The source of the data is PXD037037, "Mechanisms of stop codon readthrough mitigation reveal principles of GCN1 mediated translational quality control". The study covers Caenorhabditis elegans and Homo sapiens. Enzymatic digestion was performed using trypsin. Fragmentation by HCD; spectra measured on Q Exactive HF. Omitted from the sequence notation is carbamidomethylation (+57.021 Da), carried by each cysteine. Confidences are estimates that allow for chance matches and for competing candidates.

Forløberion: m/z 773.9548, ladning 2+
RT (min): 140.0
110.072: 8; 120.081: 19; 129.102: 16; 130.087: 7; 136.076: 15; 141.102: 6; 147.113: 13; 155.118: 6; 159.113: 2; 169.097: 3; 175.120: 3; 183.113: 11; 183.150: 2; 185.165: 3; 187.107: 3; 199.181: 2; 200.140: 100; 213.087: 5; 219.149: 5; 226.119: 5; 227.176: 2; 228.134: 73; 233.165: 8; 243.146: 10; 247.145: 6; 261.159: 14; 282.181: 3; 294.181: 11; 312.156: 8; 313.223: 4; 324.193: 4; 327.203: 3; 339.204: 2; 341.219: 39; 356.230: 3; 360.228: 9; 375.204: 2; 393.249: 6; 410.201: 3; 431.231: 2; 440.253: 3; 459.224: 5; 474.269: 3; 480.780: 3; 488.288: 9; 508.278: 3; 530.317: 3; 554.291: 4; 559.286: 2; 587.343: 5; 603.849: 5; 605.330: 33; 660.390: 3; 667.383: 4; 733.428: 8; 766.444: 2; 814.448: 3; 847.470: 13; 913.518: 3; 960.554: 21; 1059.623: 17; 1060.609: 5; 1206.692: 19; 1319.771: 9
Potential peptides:
1) NILFVINKPDVFK | confident
PTMs: none
Elemental formula: C75H119N17O18
Error: +2.0 ppm
Cleavages seen: 11 of 12
Organism: Caenorhabditis elegans
Observed mass: 1545.895 Da
Order taken from the database: N1-I2
Interpreted peaks: 120.081 is immonium F | 129.102 is y1-H2O | 130.087 is y1-NH3 | 147.113 is y1 | 199.181 is int. IL-CO | 200.140 is a2 | 213.087 is int. PD | 219.149 is int. FV-CO | 227.176 is int. IL | 228.134 is b2 | 233.165 is int. LF-CO | 243.146 is int. NK | 247.145 is int. FV | 261.159 is int. LF | 294.181 is y2 | 312.156 is int. PDV | 313.223 is a3 | 324.193 is b3-NH3 | 327.203 is int. VIN | 341.219 is b3 | 356.230 is int. INK | 360.228 is int. LFV | 393.249 is y3 | 440.253 is int. KPDV | 459.224 is int. PDVF | 474.269 is int. FVIN | 480.780 is y8²⁺ | 488.288 is b4 | 508.278 is y4 | 530.317 is y9²⁺ | 603.849 is y10²⁺ | 605.330 is y5 | 660.390 is y11²⁺ | 733.428 is y6 | 847.470 is y7 | 960.554 is y8 | 1059.623 is y9 | 1206.692 is y10 | 1319.771 is y11